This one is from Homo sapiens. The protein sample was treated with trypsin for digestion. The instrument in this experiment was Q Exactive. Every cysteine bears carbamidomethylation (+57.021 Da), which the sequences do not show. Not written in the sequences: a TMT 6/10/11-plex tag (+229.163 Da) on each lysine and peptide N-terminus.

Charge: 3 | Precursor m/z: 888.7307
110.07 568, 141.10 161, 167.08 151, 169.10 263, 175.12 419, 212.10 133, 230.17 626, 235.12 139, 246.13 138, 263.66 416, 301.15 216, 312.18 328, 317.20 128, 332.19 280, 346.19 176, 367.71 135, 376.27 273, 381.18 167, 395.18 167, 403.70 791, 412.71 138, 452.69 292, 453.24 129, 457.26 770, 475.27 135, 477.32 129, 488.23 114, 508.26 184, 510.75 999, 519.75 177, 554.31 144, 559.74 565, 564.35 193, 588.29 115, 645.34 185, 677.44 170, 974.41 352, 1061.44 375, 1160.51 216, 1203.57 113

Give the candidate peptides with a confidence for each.
* SAS(ph)PHDVDLCLVSPCEFEHR 0.98

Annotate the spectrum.
175.12 -> y1; 312.18 -> y2; 588.29 -> y4; 974.41 -> y7; 1061.44 -> y8; 1160.51 -> y9; 317.20 -> b1; 395.18 -> b5++; 452.69 -> b6++; 559.74 -> b8++; 457.26 -> b3-H3PO4; 554.31 -> b4-H3PO4; 346.19 -> b5-H3PO4++; 403.70 -> b6-H3PO4++; 453.24 -> b7-H3PO4++; 510.75 -> b8-H3PO4++; 235.12 -> internal PH; 110.07 -> imm. H; 230.17 -> tag ion